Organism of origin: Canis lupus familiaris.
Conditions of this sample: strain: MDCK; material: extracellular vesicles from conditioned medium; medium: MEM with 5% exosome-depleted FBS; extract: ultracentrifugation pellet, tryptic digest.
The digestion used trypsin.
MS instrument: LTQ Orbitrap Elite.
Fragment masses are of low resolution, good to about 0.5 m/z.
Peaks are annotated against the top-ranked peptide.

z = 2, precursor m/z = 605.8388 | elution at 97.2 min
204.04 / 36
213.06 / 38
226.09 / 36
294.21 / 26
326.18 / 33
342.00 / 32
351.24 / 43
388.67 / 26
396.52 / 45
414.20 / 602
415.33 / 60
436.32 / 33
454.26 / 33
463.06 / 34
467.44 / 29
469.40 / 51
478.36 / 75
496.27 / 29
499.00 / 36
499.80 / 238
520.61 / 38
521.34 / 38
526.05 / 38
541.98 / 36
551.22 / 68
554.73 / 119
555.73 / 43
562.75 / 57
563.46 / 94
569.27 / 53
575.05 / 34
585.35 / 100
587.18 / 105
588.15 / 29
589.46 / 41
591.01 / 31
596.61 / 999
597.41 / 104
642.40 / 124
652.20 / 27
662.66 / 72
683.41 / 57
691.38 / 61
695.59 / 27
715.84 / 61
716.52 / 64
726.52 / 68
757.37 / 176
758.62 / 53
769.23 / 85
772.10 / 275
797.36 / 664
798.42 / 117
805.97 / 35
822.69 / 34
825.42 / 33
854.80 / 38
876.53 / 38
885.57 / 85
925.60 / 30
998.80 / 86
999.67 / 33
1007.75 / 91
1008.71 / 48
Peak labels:
ion	m/z
parent-H2O(2+)	596.61
b7	797.36
y4	414.20
y9(2+)	499.80
y7	757.37
y6	642.40
b7+i	798.42
b9	1007.75
y9	998.80
y8	885.57
b5-H2O	551.22
y4+i	415.33
b5	569.27
b9+i	1008.71
b2	213.06
b8-H2O	876.53
y2	204.04
y9+i	999.67
b4-H2O	436.32
b3	326.18
b4	454.26
Leading candidate: PDLKDLDPIGK (confidence 0.99)
Molecular formula: C54H91N13O18; Monoisotopic mass: 1209.6605 Da; Error: +2.1 ppm; Intensity explained: 60%; Bonds covered: 6 of 10; Cleavage: one end was not made by the enzyme